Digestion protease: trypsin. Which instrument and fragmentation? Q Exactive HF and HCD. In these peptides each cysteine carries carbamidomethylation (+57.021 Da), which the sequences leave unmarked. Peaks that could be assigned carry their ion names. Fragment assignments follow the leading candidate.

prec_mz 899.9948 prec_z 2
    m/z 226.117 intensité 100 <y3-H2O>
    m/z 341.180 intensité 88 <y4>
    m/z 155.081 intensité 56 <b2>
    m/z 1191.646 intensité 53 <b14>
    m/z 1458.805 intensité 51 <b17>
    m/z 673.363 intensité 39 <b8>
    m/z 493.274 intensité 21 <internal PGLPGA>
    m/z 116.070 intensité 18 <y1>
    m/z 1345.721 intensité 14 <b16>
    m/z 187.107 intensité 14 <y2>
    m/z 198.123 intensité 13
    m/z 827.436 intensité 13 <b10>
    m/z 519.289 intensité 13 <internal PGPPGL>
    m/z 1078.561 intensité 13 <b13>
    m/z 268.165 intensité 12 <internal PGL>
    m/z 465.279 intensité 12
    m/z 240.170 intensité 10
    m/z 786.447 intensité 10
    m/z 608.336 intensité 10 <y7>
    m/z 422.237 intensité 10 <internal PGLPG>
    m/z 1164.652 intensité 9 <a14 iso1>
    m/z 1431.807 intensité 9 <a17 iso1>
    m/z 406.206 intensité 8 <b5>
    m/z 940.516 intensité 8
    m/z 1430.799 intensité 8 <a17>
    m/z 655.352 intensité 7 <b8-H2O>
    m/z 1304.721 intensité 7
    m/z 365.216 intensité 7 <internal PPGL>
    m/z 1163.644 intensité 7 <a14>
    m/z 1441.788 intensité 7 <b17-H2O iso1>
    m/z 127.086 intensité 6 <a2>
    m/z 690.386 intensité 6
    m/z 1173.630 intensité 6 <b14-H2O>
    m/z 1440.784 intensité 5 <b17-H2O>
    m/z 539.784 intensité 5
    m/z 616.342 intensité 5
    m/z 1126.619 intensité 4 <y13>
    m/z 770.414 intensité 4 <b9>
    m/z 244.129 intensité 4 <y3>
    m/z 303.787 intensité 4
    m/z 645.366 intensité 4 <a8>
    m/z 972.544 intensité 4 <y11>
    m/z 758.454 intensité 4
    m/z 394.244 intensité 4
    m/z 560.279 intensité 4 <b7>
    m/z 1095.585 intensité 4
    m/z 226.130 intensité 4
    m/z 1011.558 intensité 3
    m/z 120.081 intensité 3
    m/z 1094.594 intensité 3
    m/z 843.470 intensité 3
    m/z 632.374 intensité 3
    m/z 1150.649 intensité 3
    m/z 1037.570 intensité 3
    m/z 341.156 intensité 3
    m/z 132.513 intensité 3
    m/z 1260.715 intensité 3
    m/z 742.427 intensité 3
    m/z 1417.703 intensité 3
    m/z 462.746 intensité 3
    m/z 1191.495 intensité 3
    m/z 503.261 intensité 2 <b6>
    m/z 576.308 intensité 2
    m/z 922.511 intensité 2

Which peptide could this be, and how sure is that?
1. GPPGPPGLPGPPGLPGLPGAP	almost certain

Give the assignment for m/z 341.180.
Ion: y4. m/z: 341.180. Corresponds to the last 4 residues (PGAP), charge 1+.